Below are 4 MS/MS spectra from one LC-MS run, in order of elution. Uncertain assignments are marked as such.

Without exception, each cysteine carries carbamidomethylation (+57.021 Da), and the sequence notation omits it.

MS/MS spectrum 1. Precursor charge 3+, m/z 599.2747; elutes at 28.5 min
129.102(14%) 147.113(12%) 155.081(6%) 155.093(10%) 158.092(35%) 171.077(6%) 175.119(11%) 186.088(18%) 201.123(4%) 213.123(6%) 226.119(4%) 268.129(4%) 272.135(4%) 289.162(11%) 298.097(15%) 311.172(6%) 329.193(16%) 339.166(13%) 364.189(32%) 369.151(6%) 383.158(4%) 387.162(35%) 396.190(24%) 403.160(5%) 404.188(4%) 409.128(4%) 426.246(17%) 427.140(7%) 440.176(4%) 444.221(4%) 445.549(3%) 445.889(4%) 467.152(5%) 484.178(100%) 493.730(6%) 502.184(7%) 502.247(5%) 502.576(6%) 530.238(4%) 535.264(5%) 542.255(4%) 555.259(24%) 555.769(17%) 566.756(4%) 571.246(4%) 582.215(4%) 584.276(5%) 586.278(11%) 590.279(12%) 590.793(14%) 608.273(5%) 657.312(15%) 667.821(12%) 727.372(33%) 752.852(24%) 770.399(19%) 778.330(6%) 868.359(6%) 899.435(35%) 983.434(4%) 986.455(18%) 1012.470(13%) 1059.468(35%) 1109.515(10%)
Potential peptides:
#1 [+42.0106]-GWTGRHCELACPPGR (0.99)
Calculated monoisotopic mass: 1794.8042 Da
Mass error: -1.1 ppm
Bonds covered: 9 of 14
Protein match: Multiple epidermal growth factor-like domains protein 6 (MEGF6, O75095)
Organism: Homo sapiens
What each peak is: 158.092 is y1-NH3, 175.119 is y1, 329.193 is y3, 369.151 is b3-H2O, 387.162 is b3, 409.128 is int HCE-H2O, 426.246 is y4, 427.140 is int HCE, 530.238 is y9 2+, 586.278 is y5, 657.312 is y6, 667.821 is y11-H2O 2+, 770.399 is y7, 899.435 is y8, 1059.468 is y9

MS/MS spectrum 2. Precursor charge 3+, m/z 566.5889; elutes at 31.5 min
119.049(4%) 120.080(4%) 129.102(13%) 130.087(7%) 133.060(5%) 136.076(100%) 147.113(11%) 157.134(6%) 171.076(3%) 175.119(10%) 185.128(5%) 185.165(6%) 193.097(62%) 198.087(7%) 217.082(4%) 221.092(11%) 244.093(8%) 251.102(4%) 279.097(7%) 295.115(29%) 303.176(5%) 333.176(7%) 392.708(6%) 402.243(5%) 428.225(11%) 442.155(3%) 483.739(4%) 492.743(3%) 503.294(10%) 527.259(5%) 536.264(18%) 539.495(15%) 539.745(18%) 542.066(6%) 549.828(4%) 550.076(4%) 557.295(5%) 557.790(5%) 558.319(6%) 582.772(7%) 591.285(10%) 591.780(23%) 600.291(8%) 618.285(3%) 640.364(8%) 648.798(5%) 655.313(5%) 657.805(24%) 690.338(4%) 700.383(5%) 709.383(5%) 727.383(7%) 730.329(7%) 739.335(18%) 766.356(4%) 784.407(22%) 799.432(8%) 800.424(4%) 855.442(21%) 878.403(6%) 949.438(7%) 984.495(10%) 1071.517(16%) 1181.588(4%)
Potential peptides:
#1 GYYN[+0.9840]QSEAGSHTVQR (0.95)
Calculated monoisotopic mass: 1696.7441 Da
Mass error: +0.4 ppm
Bonds covered: 12 of 14
What each peak is: 136.076 is imm Y, 175.119 is y1, 193.097 is a2, 217.082 is int SE, 221.092 is b2, 244.093 is int N[+0.9840]Q, 251.102 is int YN[+0.9840]-CO, 279.097 is int YN[+0.9840], 303.176 is y2, 392.708 is y7 2+, 402.243 is y3, 428.225 is y8 2+, 483.739 is y9-H2O 2+, 492.743 is y9 2+, 503.294 is y4, 527.259 is y10-H2O 2+, 536.264 is y10 2+, 591.285 is y11-H2O 2+, 591.780 is y11-NH3 2+, 600.291 is y11 2+, 648.798 is y12-H2O 2+, 657.805 is y12 2+, 709.383 is y6-H2O, 727.383 is y6, 730.329 is y13-H2O 2+, 739.335 is y13 2+, 784.407 is y7, 855.442 is y8, 984.495 is y9, 1071.517 is y10

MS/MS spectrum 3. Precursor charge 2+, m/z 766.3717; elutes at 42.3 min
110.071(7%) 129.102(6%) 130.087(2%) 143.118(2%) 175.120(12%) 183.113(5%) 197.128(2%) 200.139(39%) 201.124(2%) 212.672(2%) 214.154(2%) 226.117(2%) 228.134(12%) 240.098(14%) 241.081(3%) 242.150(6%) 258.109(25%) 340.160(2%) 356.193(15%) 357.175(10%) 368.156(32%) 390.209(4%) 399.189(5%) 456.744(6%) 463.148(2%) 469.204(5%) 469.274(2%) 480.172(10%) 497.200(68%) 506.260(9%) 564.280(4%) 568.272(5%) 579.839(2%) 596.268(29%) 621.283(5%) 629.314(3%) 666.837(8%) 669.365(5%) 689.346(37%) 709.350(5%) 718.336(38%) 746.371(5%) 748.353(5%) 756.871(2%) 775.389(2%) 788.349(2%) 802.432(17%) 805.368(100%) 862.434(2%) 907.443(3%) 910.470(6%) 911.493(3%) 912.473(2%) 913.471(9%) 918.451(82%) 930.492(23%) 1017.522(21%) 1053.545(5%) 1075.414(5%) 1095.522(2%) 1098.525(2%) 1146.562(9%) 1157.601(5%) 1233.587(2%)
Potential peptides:
#1 Q[+0.9840]QQEVISPDTTER (0.80)
#2 QQ[+0.9840]QEVISPDTTER (0.10)
The peaks do not settle the modification site.
Protein match: Collagen alpha-2(VI) chain (COL6A2, P12110)
Organism: Homo sapiens
What each peak is for the first candidate: 175.120 is y1, 183.113 is int IS-H2O, 201.124 is int IS, 240.098 is b2-H2O, 241.081 is b2-NH3, 258.109 is b2, 357.175 is int QEV, 368.156 is b3-H2O, 497.200 is b4-H2O, 506.260 is y4, 596.268 is b5-H2O, 621.283 is y5, 709.350 is b6-H2O, 718.336 is y6, 788.349 is y7-NH3, 805.368 is y7, 918.451 is y8, 1017.522 is y9, 1146.562 is y10

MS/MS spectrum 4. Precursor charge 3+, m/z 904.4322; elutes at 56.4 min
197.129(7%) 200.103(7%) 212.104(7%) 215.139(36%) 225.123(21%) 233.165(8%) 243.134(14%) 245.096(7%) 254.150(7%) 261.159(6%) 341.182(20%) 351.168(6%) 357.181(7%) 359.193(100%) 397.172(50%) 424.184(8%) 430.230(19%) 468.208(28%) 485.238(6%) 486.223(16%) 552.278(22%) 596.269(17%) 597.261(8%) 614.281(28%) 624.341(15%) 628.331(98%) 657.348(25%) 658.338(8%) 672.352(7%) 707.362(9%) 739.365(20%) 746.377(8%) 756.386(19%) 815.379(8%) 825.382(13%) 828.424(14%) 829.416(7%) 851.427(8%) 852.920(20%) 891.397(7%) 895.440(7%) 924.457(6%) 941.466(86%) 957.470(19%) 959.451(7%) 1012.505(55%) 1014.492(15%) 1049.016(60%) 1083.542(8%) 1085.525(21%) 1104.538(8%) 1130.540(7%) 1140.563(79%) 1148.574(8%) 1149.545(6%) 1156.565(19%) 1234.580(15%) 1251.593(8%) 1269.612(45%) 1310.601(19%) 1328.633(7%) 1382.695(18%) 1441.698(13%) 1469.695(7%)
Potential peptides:
#1 ELGDAQPNPDKYLEGAAGQQPTAPDK as its M+1 isotope (0.90)
Calculated monoisotopic mass: 2709.2882 Da
Bonds covered: 15 of 25
Protein match: Sodium-dependent phosphate transport protein 2B (SLC34A2, O95436)
Organism: Homo sapiens
What each peak is: 200.103 is int AQ, 212.104 is int PN, 215.139 is a2, 225.123 is b2-H2O, 243.134 is b2, 341.182 is y3-H2O, 359.193 is y3, 397.172 is b4-H2O, 424.184 is int PNPD, 430.230 is y4, 468.208 is b5-H2O, 486.223 is b5, 552.278 is int PNPDK, 596.269 is b6-H2O, 597.261 is b6-NH3, 614.281 is b6, 628.331 is y6, 739.365 is y7-NH3, 746.377 is int PDKYLE, 756.386 is y7, 825.382 is b8, 828.424 is y16-H2O 2+, 924.457 is y9-NH3, 941.466 is y9, 1012.505 is y10, 1049.016 is y20 2+, 1083.542 is y11, 1104.538 is y21-NH3 2+, 1140.563 is y12, 1148.574 is y22 2+, 1234.580 is y24 2+, 1251.593 is y13-H2O, 1269.612 is y13, 1310.601 is b12-H2O, 1382.695 is y14, 1441.698 is b13

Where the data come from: The sample under study is from Homo sapiens. Fragmentation | HCD.